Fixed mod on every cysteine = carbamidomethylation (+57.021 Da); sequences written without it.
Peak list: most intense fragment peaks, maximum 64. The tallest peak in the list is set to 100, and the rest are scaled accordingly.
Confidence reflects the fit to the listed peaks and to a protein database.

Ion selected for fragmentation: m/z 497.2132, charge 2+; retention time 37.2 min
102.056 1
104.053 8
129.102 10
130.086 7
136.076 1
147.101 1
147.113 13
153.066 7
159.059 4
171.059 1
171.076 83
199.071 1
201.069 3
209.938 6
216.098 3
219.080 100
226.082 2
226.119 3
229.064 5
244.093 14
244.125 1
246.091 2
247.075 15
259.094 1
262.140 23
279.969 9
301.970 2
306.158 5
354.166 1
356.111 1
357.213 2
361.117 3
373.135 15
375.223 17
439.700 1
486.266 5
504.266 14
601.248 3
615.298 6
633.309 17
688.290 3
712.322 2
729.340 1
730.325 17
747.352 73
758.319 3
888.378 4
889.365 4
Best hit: DMNEELDK
Certainty: high, 99%
Elemental formula: C39H64N10O18S | Error: -0.2 ppm | Explained intensity: 71% | Cleavages seen: 7 of 7 | Residues the ladder does not order: none
Peak labels:
ion	m/z
E immonium	102.06
M immonium	104.05
y1-H2O	129.10
y1-NH3	130.09
y1	147.11
internal NE-CO	216.10
a2	219.08
internal NE-H2O	226.08
b2-H2O	229.06
internal NE	244.09
internal MN	246.09
b2	247.08
internal EE	259.09
y2	262.14
y3-H2O	357.21
b3	361.12
internal NEE	373.14
y3	375.22
y7 2+	439.70
y4	504.27
y5-H2O	615.30
y5	633.31
y6-H2O	729.34
y6-NH3	730.33
y6	747.35

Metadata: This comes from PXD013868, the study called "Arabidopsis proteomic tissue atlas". The specimen is from Arabidopsis thaliana. Experimental condition: strain: Columbia-0; genotype: wild type. Proteins were proteolysed with trypsin. The spectra come from Q Exactive HF, and fragmentation was by HCD.